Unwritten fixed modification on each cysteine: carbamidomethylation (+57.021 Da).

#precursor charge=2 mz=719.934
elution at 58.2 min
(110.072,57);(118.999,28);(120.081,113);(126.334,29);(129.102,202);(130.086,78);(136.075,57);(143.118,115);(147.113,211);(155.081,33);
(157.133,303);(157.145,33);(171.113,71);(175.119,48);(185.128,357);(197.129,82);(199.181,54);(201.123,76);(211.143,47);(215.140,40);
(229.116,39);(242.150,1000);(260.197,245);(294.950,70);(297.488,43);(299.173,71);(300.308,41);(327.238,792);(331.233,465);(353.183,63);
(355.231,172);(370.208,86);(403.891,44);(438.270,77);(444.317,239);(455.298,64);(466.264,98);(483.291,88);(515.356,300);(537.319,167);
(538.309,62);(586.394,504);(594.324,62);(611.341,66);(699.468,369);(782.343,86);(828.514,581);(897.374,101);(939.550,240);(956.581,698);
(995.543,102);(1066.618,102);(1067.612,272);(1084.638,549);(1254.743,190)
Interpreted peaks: y1 at 147.113, y2 at 260.197, y3 at 331.233, y4 at 444.317, y5 at 515.356, y6 at 586.394, y7 at 699.468, y8 at 828.514, y9 at 956.581, y10 at 1084.638, y12 at 1254.743, b2 at 185.128, b3 at 242.150, b4 at 355.231, b5 at 483.291, b6 at 611.341, b10 at 995.543, y1-H2O at 129.102, y1-NH3 at 130.086, y9-NH3 at 939.550, y10-H2O at 1066.618, y10-NH3 at 1067.612, b5-NH3 at 466.264, b6-NH3 at 594.324, a2 at 157.133, a4 at 327.238, a5 at 455.298, GL-CO internal at 143.118, GL internal at 171.113, GLQ internal at 299.173, LQQ internal at 370.208
Best candidate: LAGLQQELAALALK 99%
Molecular formula: C65H115N17O19
Monoisotopic mass: 1437.8555 Da
Intensity explained: 85%
Backbone bonds with an ion: 12 of 13
Residues whose order the peaks leave open: L1-A2

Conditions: Sample organism: Homo sapiens. The method of fragmentation was HCD.